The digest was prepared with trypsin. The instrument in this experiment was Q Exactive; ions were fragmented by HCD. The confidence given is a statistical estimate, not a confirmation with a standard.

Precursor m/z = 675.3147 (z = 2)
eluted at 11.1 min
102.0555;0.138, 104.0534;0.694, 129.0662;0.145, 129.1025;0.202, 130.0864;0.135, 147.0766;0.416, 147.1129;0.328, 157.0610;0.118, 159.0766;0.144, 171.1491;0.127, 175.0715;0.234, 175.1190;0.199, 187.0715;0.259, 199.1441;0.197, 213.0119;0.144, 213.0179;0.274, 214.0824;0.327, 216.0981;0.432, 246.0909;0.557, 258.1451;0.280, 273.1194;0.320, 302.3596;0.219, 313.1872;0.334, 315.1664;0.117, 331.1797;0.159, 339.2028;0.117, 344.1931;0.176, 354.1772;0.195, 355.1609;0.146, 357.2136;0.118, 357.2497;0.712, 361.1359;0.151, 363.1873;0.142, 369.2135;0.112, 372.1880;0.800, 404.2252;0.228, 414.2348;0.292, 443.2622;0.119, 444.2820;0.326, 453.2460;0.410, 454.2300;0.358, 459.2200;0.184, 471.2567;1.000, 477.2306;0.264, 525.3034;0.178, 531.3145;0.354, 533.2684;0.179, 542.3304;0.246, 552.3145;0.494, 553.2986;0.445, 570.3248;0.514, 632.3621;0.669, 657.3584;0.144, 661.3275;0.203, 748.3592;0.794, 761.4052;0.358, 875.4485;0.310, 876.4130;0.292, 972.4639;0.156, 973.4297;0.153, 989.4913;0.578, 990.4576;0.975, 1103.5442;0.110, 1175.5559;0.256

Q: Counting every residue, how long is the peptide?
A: 13 residues long.

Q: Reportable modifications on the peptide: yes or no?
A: No, nothing to report.

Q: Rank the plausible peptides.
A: SSGENNETSSPLK, 0.99

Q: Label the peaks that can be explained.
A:
102.0555 → immonium E
129.1025 → y1-H2O
130.0864 → y1-NH3
147.0766 → a2
147.1129 → y1
157.0610 → b2-H2O
175.0715 → b2
214.0824 → b3-H2O
357.2497 → y3
361.1359 → b4
444.2820 → y4
531.3145 → y5
632.3621 → y6
761.4052 → y7
875.4485 → y8
972.4639 → y9-NH3
989.4913 → y9
1175.5559 → y11